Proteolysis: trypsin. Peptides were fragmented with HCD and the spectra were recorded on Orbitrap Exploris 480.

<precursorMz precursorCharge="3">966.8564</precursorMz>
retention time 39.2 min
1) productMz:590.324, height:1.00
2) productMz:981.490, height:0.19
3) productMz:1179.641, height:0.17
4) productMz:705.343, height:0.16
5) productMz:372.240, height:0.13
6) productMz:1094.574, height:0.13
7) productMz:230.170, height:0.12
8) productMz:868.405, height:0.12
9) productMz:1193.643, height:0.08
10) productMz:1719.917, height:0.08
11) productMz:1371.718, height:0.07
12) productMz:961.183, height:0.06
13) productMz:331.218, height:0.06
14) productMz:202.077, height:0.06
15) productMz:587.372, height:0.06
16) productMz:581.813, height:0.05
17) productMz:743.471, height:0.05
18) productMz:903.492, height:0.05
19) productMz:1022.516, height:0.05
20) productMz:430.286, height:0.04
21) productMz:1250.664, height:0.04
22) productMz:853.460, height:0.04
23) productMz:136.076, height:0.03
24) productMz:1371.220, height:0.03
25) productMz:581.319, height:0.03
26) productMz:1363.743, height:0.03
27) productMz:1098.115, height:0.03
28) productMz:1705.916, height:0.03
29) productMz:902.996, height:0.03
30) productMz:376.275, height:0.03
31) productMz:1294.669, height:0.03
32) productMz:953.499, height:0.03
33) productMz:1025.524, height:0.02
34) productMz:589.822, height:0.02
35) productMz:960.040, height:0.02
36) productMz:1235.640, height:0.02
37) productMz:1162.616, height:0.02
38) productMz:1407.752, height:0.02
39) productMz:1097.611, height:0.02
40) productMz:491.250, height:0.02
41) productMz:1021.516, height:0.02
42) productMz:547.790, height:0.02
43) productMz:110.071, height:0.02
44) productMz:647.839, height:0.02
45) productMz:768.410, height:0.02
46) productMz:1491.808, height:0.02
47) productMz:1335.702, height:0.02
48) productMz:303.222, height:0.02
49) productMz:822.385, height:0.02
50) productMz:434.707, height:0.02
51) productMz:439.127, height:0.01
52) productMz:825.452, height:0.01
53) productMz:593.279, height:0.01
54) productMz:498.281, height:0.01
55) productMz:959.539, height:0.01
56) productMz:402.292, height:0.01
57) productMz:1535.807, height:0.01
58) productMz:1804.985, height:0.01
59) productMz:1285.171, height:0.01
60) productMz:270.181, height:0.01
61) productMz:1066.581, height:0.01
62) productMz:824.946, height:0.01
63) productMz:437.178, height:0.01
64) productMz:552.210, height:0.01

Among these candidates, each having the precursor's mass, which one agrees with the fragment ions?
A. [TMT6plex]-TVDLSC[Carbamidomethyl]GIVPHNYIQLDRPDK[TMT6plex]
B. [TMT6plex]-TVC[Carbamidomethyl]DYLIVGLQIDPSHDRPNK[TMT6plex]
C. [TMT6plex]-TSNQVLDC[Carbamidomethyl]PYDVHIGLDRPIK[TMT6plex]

The peptide is [TMT6plex]-TVC[Carbamidomethyl]DYLIVGLQIDPSHDRPNK[TMT6plex] (B). How many b and y ions does each candidate match? 3 for A, 29 for B and 3 for C.

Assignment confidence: 98%
Peaks accounted for:
110.071	imm H
136.076	imm Y
230.170	whole tag
270.181	int. IVG
303.222	a1
331.218	b1
372.240	y4^2+
376.275	y1
402.292	a2
430.286	b2
437.178	int. DPSH
439.127	int. C[Carbamidomethyl]DY
498.281	y6^2+
552.210	int. C[Carbamidomethyl]DYL
581.319	y8-H2O^2+
581.813	y8-NH3^2+
587.372	y3
593.279	int. PSHDR
647.839	y9^2+
705.343	b4
743.471	y4
768.410	y11^2+
824.946	y12^2+
825.452	y12^2+ M+1
853.460	y13^2+
868.405	b5
902.996	y14^2+
903.492	y14^2+ M+1
953.499	a6
959.539	y15^2+
960.040	y15^2+ M+1
961.183	prec-NH3^3+
981.490	b6
1066.581	a7
1094.574	b7
1097.611	y17^2+
1098.115	y17^2+ M+1
1162.616	y8-NH3
1179.641	y8
1193.643	b8
1250.664	b9
1294.669	y9
1363.743	b10
1407.752	y10
1491.808	b11
1535.807	y11
1705.916	y13
1719.917	b13
1804.985	y14